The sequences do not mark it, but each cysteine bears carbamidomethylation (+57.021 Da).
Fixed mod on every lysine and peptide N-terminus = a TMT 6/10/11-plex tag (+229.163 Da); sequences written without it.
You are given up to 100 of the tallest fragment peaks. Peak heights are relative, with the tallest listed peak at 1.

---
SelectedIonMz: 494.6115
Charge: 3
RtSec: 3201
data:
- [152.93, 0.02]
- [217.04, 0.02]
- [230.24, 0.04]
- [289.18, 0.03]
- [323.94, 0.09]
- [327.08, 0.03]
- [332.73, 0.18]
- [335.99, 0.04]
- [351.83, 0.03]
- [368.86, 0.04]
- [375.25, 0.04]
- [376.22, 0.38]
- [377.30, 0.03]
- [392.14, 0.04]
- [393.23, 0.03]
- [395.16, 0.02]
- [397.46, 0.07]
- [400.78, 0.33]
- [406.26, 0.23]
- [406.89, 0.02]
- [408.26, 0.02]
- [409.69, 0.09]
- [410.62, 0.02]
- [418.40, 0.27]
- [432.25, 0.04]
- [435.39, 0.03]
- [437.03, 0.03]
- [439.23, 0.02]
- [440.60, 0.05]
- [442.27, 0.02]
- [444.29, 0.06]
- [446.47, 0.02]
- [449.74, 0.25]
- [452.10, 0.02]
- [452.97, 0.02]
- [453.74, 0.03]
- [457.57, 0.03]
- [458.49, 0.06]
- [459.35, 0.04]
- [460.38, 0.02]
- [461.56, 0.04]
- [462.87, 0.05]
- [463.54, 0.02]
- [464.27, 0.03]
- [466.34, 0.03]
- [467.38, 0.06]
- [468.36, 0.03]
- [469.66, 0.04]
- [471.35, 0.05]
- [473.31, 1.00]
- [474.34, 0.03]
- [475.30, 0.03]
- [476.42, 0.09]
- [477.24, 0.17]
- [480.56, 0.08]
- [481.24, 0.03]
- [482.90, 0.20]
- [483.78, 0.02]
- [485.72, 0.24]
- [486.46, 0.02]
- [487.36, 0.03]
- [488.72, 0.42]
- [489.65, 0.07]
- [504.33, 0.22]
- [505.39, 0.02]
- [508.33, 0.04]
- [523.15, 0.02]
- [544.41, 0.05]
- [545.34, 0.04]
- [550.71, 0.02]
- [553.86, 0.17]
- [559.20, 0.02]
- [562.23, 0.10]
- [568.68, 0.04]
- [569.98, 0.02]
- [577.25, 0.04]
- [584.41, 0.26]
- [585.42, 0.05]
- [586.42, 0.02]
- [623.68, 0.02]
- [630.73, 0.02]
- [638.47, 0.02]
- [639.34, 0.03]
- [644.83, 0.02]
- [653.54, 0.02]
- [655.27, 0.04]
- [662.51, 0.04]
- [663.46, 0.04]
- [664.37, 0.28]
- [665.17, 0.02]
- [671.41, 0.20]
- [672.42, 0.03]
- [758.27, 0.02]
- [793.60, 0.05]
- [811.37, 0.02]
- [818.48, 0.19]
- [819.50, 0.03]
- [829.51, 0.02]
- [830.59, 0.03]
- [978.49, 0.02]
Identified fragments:
376.22  y1 +K
504.33  y2 +Q
664.37  y3 +C
332.73  y3^2
811.37  y4 +M(ox)
406.26  y4^2
449.74  y5^2 +S
471.35  b2 +LQ
584.41  b3 +I
671.41  b4 +S
818.48  b5 +M(ox)
409.69  b5^2
978.49  b6 +C
553.86  b7^2 +Q
400.78  b5-H2O^2
488.72  precursor-H2O^3
377.30  y1 iso1
505.39  y2 iso1
585.42  b3 iso1
672.42  b4 iso1
819.50  b5 iso1
Shortlist:
1. LQISM(ox)CQK - 0.99
PTMs: oxidation on M5
Calculated monoisotopic mass: 1480.8148 Da
Error: -1.4 ppm
Bonds covered: 6 of 7
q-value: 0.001
Species: Homo sapiens
Observed mass: 1480.813 Da
Order not fixed by the main ion series: L1-Q2

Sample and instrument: Species sampled: Homo sapiens. Recorded for this sample: fraction: 17. The peptides come from proteins digested with trypsin. The fragmentation method was CID, and the measurements were made on Orbitrap Fusion Lumos. Fragment m/z values are accurate only to about 0.5.